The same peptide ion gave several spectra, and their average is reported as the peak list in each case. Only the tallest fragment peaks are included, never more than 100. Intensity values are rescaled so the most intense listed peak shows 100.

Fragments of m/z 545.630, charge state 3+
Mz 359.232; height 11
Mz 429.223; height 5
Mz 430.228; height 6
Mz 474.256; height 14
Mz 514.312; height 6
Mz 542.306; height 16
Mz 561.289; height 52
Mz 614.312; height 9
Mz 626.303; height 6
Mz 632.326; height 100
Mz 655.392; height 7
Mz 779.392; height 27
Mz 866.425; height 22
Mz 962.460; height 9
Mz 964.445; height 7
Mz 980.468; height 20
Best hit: IVLDTINSFASDALR
Conf.: 99%
Lower-ranked matches: none
Chemical formula: C72H119N19O24; Calculated mass: 1633.8675 Da
Matched peaks:
mz,ion
359.232,y3
429.223,int(VLDT)
474.256,y4
514.312,a5
542.306,b5
561.289,y5
614.312,y6-18
632.326,y6
655.392,b6
779.392,y7
866.425,y8
962.460,y9-18
980.468,y9

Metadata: Sample organism: Zea mays. The technique used to fragment the peptides was CID.